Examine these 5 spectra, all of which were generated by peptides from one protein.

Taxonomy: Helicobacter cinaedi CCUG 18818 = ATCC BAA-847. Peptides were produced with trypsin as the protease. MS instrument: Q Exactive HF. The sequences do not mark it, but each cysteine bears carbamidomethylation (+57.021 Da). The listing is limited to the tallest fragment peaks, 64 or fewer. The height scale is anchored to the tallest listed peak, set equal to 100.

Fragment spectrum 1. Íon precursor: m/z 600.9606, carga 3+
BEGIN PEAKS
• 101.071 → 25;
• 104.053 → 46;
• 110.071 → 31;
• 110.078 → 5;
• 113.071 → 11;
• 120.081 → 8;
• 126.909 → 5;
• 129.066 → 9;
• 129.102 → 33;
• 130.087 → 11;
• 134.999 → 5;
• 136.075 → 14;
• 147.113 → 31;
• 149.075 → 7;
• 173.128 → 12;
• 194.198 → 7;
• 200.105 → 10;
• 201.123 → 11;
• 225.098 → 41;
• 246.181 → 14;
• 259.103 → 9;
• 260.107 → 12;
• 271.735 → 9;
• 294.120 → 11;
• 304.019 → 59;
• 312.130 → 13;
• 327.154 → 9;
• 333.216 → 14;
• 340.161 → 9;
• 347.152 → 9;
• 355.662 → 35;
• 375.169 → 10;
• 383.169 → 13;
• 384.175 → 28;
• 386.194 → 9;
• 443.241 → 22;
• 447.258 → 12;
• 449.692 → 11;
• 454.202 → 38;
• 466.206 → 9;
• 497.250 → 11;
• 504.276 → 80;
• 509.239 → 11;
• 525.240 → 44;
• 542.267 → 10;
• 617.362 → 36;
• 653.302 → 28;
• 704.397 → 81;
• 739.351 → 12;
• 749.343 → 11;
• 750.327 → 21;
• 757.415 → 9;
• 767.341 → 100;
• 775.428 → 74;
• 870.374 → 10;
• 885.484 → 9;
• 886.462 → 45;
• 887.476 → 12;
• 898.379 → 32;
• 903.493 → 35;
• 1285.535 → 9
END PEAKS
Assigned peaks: 101.071 = imm(Q) | 104.053 = imm(M) | 110.071 = imm(H) | 129.102 = y1-18 | 130.087 = y1-17 | 147.113 = y1 | 173.128 = int. SL-28 | 200.105 = int. AQ | 201.123 = int. SL | 225.098 = b2 | 246.181 = y2 | 259.103 = int. GNS | 260.107 = int. MQ | 294.120 = b3-18 | 312.130 = b3 | 327.154 = b7^2 | 333.216 = y3 | 347.152 = b8-17^2 | 355.662 = b8^2 | 375.169 = b9-18^2 | 383.169 = b4 | 384.175 = b9^2 | 443.241 = y9-18^2 | 447.258 = y4 | 449.692 = b10^2 | 454.202 = b5 | 497.250 = a6 | 504.276 = y5 | 525.240 = b6 | 617.362 = y6 | 653.302 = b7 | 704.397 = y7 | 739.351 = a9 | 749.343 = b9-18 | 750.327 = b9-17 | 757.415 = y8-18 | 767.341 = b9 | 775.428 = y8 | 885.484 = y9-18 | 886.462 = y9-17 | 898.379 = b10 | 903.493 = y9
Peptide call: SHSAAAQGGMQASLGNSVK, secure

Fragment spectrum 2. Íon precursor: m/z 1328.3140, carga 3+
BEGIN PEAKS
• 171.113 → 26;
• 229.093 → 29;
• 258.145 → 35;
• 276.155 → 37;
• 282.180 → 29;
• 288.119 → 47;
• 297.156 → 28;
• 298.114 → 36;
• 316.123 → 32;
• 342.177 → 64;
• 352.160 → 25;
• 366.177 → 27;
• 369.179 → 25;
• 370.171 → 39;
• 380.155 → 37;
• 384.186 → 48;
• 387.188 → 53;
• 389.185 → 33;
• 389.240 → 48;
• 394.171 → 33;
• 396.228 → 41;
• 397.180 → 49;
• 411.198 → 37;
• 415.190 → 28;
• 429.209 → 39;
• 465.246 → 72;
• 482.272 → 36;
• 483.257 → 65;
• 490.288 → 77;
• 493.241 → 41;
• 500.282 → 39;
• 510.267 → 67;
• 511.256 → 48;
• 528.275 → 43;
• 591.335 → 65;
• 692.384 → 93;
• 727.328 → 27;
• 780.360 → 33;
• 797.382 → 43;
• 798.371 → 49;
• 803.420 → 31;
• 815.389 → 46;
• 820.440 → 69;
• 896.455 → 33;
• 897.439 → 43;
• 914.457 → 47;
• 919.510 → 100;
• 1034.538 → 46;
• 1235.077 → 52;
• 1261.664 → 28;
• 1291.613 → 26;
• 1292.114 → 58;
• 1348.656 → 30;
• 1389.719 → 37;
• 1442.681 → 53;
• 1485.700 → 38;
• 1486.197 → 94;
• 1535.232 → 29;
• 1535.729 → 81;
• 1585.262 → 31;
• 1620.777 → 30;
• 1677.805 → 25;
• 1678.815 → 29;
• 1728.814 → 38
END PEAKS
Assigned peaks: 171.113 = b2 | 229.093 = int. GGN | 258.145 = y2-18 | 276.155 = y2 | 288.119 = int. SEA | 316.123 = int. GGNS | 342.177 = b4 | 387.188 = int. VSEA | 389.185 = int. SGMI | 389.240 = y3 | 411.198 = b5-18 | 429.209 = b5 | 490.288 = y4 | 500.282 = a6 | 510.267 = b6-18 | 511.256 = b6-17 | 528.275 = b6 | 591.335 = y5 | 692.384 = y6 | 727.328 = b8-17 | 797.382 = b9-18 | 803.420 = y7-17 | 815.389 = b9 | 820.440 = y7 | 896.455 = b10-18 | 897.439 = b10-17 | 914.457 = b10 | 919.510 = y8 | 1034.538 = y9 | 1235.077 = y22^2 | 1261.664 = y11 | 1291.613 = y23^2 | 1292.114 = y23^2 M+1 | 1389.719 = y13 | 1485.700 = y27^2 | 1486.197 = y27^2 M+1 | 1535.232 = y28^2 | 1535.729 = y28^2 M+1 | 1677.805 = y15 | 1678.815 = y15 M+1
Peptide call: LGGNSVSEAVVSGMIIGGYFTEHCQGANLDVQTTTLEK, secure

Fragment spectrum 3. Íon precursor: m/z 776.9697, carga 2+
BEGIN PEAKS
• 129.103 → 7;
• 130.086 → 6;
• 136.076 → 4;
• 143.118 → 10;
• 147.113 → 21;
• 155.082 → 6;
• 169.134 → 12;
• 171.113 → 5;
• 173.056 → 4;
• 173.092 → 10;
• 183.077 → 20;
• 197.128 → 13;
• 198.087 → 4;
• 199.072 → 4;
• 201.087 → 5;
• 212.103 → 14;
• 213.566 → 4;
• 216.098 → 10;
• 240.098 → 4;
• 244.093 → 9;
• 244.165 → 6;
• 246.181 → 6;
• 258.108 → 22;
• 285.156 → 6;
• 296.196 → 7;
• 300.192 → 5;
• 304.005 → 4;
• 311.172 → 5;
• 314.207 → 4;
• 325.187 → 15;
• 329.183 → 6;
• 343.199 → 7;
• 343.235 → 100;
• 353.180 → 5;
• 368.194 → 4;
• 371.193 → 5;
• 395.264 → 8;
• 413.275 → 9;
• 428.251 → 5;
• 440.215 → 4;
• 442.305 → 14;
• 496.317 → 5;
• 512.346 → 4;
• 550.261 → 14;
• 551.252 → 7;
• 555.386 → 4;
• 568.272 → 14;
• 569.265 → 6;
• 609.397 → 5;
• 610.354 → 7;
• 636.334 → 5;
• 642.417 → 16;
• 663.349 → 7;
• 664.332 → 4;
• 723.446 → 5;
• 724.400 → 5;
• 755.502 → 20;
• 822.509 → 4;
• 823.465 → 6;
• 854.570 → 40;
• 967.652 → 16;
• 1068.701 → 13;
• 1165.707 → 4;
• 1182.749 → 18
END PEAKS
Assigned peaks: 129.103 = y1-18 | 130.086 = y1-17 | 143.118 = int. GL-28 | 147.113 = y1 | 169.134 = int. VP-28 | 171.113 = int. GL | 173.092 = a2 | 183.077 = b2-18 | 197.128 = int. VP | 198.087 = int. NT-18 | 201.087 = b2 | 216.098 = int. NT | 240.098 = b3-18 | 246.181 = y2 | 258.108 = b3 | 285.156 = int. GLN | 296.196 = int. VPV | 300.192 = int. VLS | 311.172 = int. LNT-18 | 314.207 = int. TIV | 329.183 = int. LNT | 343.199 = a4 | 343.235 = y3 | 353.180 = b4-18 | 371.193 = b4 | 413.275 = int. IVLS | 428.251 = int. NTIV | 442.305 = y4 | 555.386 = y5 | 568.272 = b6-18 | 642.417 = y6 | 755.502 = y7 | 854.570 = y8 | 967.652 = y9 | 1068.701 = y10 | 1182.749 = y11
Peptide call: EAGLNTIVLSLVPVK, secure

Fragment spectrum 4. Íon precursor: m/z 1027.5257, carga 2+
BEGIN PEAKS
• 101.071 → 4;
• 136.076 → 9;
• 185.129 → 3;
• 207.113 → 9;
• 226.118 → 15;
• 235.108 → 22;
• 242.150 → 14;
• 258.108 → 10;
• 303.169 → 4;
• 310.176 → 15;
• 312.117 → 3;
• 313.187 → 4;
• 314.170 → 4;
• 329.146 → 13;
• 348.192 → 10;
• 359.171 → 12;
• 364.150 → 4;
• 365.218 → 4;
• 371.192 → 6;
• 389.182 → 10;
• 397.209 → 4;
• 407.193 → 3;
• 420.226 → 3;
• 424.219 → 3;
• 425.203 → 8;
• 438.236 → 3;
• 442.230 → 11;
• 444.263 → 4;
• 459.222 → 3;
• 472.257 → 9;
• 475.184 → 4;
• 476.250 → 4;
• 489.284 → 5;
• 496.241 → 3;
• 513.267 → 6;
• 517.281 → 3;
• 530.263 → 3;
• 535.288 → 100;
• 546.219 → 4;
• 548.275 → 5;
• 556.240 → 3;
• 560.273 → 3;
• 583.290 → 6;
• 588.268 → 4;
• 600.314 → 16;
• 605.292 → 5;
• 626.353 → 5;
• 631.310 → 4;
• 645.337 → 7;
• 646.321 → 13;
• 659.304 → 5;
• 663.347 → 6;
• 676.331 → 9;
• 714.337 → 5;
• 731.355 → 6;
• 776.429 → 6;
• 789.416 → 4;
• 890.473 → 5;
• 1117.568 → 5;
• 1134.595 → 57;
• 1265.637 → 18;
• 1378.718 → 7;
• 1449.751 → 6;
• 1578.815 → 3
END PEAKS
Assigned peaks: 101.071 = imm(Q) | 136.076 = imm(Y) | 185.129 = int. AL | 207.113 = a2 | 226.118 = int. QP | 235.108 = b2 | 242.150 = int. LQ | 258.108 = int. QE | 310.176 = y2 | 313.187 = int. ALQ | 314.170 = int. EAL | 329.146 = int. QEA | 348.192 = b3 | 359.171 = int. PFN | 371.192 = int. LQE | 389.182 = int. PQY | 420.226 = y3-18 | 438.236 = y3 | 442.230 = int. ALQE | 459.222 = b4-17 | 472.257 = int. PFNL | 476.250 = b4 | 535.288 = y4 | 588.268 = b5-17 | 600.314 = int. PFNLQ | 605.292 = b5 | 646.321 = y5-17 | 659.304 = b6-17 | 663.347 = y5 | 676.331 = b6 | 776.429 = y6 | 789.416 = b7 | 890.473 = y7 | 1117.568 = y9-17 | 1134.595 = y9 | 1265.637 = y10 | 1378.718 = y11 | 1449.751 = y12
Peptide call: YALQEALMPFNLQPQYK, secure

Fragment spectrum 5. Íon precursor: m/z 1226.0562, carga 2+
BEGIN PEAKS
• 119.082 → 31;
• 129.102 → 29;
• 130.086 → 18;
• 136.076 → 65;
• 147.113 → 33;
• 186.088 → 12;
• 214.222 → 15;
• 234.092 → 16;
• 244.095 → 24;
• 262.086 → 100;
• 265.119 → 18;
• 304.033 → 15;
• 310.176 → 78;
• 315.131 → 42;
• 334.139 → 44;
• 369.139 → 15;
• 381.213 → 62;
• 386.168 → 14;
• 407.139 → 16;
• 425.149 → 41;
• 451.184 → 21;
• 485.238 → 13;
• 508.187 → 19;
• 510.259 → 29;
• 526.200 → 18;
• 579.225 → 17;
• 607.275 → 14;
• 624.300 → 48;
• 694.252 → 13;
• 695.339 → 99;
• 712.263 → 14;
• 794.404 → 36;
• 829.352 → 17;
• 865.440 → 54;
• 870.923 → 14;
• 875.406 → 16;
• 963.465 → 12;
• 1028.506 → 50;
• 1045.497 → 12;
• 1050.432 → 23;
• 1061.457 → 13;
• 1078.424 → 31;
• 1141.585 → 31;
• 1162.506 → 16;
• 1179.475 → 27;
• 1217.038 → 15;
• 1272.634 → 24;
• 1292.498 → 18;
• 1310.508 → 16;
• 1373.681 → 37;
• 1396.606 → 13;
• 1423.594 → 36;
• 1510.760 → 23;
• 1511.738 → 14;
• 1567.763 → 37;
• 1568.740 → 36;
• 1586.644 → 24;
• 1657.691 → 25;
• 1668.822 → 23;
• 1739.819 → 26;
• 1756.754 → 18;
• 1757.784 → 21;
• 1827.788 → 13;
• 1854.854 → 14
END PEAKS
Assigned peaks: 129.102 = y1-18 | 130.086 = y1-17 | 136.076 = imm(Y) | 147.113 = y1 | 186.088 = int. AN | 234.092 = a2 | 244.095 = int. NE | 262.086 = b2 | 265.119 = int. YT | 310.176 = y2 | 315.131 = int. ANE | 381.213 = y3 | 386.168 = int. ANEA | 407.139 = b3-18 | 425.149 = b3 | 451.184 = int. YTAD | 508.187 = b4-18 | 510.259 = y4 | 526.200 = b4 | 579.225 = b5-18 | 607.275 = y5-17 | 624.300 = y5 | 694.252 = b6-18 | 695.339 = y6 | 712.263 = b6 | 794.404 = y7 | 829.352 = b15^2 | 865.440 = y8 | 963.465 = y18^2 | 1028.506 = y9 | 1050.432 = a10 | 1078.424 = b10 | 1141.585 = y10 | 1179.475 = b11 | 1217.038 = parent-18^2 | 1272.634 = y11 | 1292.498 = b12-18 | 1310.508 = b12 | 1373.681 = y12 | 1423.594 = b13 | 1510.760 = y13 | 1567.763 = y14 | 1586.644 = b14 | 1657.691 = b15 | 1668.822 = y15 | 1739.819 = y16 | 1756.754 = b16 | 1827.788 = b17 | 1854.854 = y17
Peptide call: TCYTADATGHTMLYAVANEAYK, secure

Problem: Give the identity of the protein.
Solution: Fumarate reductase flavoprotein subunit (frdA, A0AAI8MPC7).

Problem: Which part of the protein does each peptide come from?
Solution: EAGLNTIVLSLVPVK (26-40), SHSAAAQGGMQASLGNSVK (42-60), TCYTADATGHTMLYAVANEAYK (149-170), LGGNSVSEAVVSGMIIGGYFTEHCQGANLDVQTTTLEK (407-444), YALQEALMPFNLQPQYK (633-649).

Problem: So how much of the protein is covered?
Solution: Of 658 residues, they cover 111 (17%).